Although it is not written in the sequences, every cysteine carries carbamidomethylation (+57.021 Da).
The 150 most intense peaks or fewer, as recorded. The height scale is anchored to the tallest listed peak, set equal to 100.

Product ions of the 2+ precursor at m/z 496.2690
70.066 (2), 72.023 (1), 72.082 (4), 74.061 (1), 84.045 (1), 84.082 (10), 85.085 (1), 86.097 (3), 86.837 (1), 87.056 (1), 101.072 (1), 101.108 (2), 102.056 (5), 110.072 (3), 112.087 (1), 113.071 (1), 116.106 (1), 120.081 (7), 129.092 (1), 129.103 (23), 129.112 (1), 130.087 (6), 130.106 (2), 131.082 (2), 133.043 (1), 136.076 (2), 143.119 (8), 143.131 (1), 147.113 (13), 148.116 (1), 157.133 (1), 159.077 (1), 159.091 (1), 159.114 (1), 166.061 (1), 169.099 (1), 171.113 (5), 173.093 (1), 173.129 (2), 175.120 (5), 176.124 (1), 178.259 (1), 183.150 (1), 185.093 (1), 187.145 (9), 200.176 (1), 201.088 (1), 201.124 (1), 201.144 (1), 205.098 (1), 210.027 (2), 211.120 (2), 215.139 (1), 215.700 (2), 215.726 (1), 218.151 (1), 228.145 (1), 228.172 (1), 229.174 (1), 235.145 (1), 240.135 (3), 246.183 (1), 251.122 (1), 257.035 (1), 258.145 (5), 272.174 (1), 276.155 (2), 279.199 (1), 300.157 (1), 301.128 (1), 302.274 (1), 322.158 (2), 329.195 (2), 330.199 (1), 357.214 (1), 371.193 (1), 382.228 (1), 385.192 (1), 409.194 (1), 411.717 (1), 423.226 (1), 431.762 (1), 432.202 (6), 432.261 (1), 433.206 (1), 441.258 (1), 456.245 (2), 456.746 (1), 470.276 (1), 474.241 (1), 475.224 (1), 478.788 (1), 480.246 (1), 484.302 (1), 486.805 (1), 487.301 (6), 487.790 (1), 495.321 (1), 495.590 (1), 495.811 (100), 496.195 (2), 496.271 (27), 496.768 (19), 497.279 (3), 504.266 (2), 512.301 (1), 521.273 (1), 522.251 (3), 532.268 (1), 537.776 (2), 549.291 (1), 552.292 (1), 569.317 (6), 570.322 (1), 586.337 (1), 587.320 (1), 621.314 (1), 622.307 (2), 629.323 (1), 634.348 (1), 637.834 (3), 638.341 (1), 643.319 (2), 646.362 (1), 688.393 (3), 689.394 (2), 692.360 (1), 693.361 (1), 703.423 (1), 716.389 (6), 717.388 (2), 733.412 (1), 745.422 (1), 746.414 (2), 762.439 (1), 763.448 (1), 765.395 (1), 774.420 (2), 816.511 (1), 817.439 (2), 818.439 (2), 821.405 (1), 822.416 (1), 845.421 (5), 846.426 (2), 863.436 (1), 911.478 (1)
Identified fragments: 147.113 -> y(1)+; 276.155 -> y(2)+; 423.226 -> y(3)+; 480.246 -> y(4)+; 228.145 -> b(2)+; 441.258 -> b(5)+; 512.301 -> b(6)+; 569.317 -> b(7)+; 716.389 -> b(8)+; 845.421 -> b(9)+; 129.103 -> y(1)-H2O+; 130.087 -> y(1)-NH3+; 258.145 -> y(2)-H2O+; 211.120 -> b(2)-NH3+; 552.292 -> b(7)-NH3+; 484.302 -> a(6)+; 688.393 -> a(8)+; 817.439 -> a(9)+; 496.271 -> prec++; 84.045 -> Imm-E-H2O; 84.082 -> Imm-K-NH3; 101.108 -> Imm-K; 102.056 -> Imm-E; 112.087 -> Imm-R-NH3; 120.081 -> Imm-F; 85.085 -> Imm-K-NH3 isotope; 130.106 -> y(1)-H2O+ isotope; 148.116 -> y(1)+ isotope; 496.768 -> prec++ isotope; 570.322 -> b(7)+ isotope; 689.394 -> a(8)+ isotope; 717.388 -> b(8)+ isotope; 818.439 -> a(9)+ isotope; 846.426 -> b(9)+ isotope
Sequence: ARAAAAGFEK (prob. 0.90)
Mods: none
Molecular formula: C43H70N14O13
Precursor error: -1.2 ppm
Cleavages seen: 6 of 9
Precursor neutral mass: 990.523 Da
Order not shown by the fragments: A1-R2
Further peaks fit a co-eluting peptide: AVEAVGSSSGK, 2+, precursor 496.26. Ions: 171.113 -> b(2)+; 300.157 -> b(3)+; 371.193 -> b(4)+; 522.251 -> y(6)+; 692.360 -> y(8)+; 821.405 -> y(9)+

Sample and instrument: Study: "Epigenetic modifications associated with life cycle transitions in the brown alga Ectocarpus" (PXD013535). Biological source: Ectocarpus siliculosus. Recorded for this sample: strain: Ec32; material: histones from isolated nuclei; extract: acid-extracted histones, SDS-PAGE gel band, protease digest. Digest: trypsin. Spectra were acquired by HCD fragmentation; the instrument was Q Exactive HF-X.